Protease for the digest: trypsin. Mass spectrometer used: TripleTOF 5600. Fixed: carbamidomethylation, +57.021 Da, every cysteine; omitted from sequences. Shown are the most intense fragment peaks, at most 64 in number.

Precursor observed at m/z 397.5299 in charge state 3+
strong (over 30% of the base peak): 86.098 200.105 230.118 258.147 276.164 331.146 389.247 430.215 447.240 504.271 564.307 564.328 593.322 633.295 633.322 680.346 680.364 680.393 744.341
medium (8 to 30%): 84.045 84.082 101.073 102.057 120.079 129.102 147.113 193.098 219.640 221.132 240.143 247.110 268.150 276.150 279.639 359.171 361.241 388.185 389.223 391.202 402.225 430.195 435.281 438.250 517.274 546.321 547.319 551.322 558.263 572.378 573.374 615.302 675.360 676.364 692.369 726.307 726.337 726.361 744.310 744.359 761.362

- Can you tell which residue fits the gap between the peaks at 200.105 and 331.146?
  Measured gap 131.041 versus residue mass 131.040: a match to methionine (M).

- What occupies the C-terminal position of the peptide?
  Lysine [K].

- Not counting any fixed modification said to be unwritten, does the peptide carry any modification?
  None.

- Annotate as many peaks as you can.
  - 84.05: imm E-H2O
- 84.08: imm K-NH3
- 86.10: imm L/I
- 101.07: imm Q
- 102.06: imm E
- 129.10: y1-H2O
- 147.11: y1
- 200.11: b2
- 258.15: y2-H2O
- 331.15: b3
- 389.25: y3
- 430.22: b4
- 504.27: y4
- 558.26: b5
- 615.30: y5-H2O
- 633.32: y5
- 744.34: y6-NH3
- 761.36: y6

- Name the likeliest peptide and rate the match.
  AQMVQEDLEK
Match probability: 0.99